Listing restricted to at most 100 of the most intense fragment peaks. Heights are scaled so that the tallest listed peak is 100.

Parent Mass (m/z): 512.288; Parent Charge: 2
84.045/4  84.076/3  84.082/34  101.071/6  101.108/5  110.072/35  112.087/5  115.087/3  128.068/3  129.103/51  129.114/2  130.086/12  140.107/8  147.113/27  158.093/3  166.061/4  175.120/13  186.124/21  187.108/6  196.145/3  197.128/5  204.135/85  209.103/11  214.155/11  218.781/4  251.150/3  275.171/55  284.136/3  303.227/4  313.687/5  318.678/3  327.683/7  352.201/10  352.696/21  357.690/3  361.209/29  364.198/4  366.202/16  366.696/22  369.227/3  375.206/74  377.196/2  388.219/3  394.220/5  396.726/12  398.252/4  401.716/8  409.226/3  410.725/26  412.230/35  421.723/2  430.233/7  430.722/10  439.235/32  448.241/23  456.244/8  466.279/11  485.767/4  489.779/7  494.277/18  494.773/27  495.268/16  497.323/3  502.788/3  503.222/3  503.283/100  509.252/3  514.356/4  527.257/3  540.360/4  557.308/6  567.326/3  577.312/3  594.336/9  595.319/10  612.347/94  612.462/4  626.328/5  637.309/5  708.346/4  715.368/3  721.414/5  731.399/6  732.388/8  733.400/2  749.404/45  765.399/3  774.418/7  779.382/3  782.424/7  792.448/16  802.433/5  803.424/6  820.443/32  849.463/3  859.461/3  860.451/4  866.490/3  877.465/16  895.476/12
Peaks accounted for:
mz,ion
84.045,imm(Q-NH3)
84.082,imm(K-NH3)
101.071,a1
101.108,imm(K)
110.072,imm(H)
112.087,imm(R-NH3)
129.103,y1-H2O
129.114,imm(R)
130.086,y1-NH3
147.113,y1
186.124,y2-H2O
187.108,y2-NH3
204.135,y2
209.103,int HA
214.155,a2
275.171,y3
366.202,b6-H2O^2+
366.696,b6-NH3^2+
375.206,b6^2+
394.220,y4-H2O
398.252,b3
401.716,b7-H2O^2+
410.725,b7^2+
412.230,y4
430.233,b8-H2O^2+
430.722,b8-NH3^2+
439.235,b8^2+
497.323,b4
503.283,precursor-H2O^2+
509.252,y5-H2O
527.257,y5
594.336,b5-H2O
595.319,b5-NH3
612.347,b5
626.328,y6
721.414,a6
731.399,b6-H2O
749.404,b6
765.399,y7-NH3
782.424,y7
792.448,a7
802.433,b7-H2O
820.443,b7
849.463,a8
859.461,b8-H2O
877.465,b8
Shortlist: {"QIRVDHAGK": "99%"}
Formula: C43H74N16O13; Calculated mass: 1022.5621 Da; Share of listed intensity explained: 73%; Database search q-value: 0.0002; Source protein: RNA-binding protein 3 (RBM3, P98179); Protein's organism: Homo sapiens; Order taken from the database: Q1-I2

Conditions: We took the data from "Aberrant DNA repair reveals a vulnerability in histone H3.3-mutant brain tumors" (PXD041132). Sample from Homo sapiens. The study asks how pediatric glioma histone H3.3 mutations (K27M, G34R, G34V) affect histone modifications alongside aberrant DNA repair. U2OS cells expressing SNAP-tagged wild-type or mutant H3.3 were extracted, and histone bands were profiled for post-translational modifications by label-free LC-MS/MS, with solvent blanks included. Experimental condition: strain: U2OS; material: cells (histone gel bands from total extract). The proteins underwent trypsin digestion. Tandem mass spectra were obtained on Q Exactive HF by means of HCD fragmentation.